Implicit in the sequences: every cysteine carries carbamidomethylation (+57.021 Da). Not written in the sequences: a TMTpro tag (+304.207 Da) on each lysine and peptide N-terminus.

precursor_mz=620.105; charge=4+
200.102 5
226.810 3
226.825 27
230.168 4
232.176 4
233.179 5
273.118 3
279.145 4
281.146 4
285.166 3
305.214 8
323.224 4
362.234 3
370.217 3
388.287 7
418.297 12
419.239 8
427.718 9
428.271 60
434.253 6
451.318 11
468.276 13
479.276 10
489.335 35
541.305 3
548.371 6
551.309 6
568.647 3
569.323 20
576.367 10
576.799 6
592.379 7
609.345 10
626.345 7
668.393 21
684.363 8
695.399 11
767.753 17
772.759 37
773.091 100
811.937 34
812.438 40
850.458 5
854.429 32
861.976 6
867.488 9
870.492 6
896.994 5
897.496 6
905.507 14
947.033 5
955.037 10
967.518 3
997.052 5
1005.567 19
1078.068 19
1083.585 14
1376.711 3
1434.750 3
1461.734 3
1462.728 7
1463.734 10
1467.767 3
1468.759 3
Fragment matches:
428.271 → y4++
812.438 → b11++ isotope
811.937 → b11++
668.393 → b3
569.323 → b2
1005.567 → y14++
905.507 → y12++
468.276 → b1
955.037 → y13++
867.488 → b5
419.239 → y7+++
684.363 → y8-NH3++
305.214 → intact tag
551.309 → b2-H2O
897.496 → y12-NH3++ isotope
850.458 → b5-NH3
896.994 → y12-NH3++
997.052 → y14-NH3++
541.305 → y6-H2O++
Candidate: YTVAQLLEREDFTKR 90%
Formula: C99[13C]14H183N25[15N]4O32
Calculated mass: 2476.3935 Da
Backbone bonds with an ion: 6 of 14
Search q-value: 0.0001
Source protein: Tyrosine--tRNA ligase (tyrS, Q6MNQ2)
Location: 145-159
Organism: Bdellovibrio bacteriovorus
Residues the ladder does not order: A4-Q5, L6-E8, R9-D11, F12-R15

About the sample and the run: Source species: Bdellovibrio bacteriovorus HD100. The study measures the proteome of the predatory bacterium Bdellovibrio bacteriovorus HD100 across its whole predatory life cycle on Escherichia coli K-12 MG1655 prey, sampling from 15 min to 7 h after mixing, plus attack-phase predator and prey-only controls. Each biological replicate (five in total) was TMTpro 18-plex labelled with a pooled reference, then fractionated at high pH before LC-MS/MS. Sample conditions: strain: HD100 and K-12 MG1655; material: cell pellet; genotype: wild type; medium: Ca/HEPES buffer. Digestion protease: trypsin. Spectrometer: Orbitrap Fusion Lumos.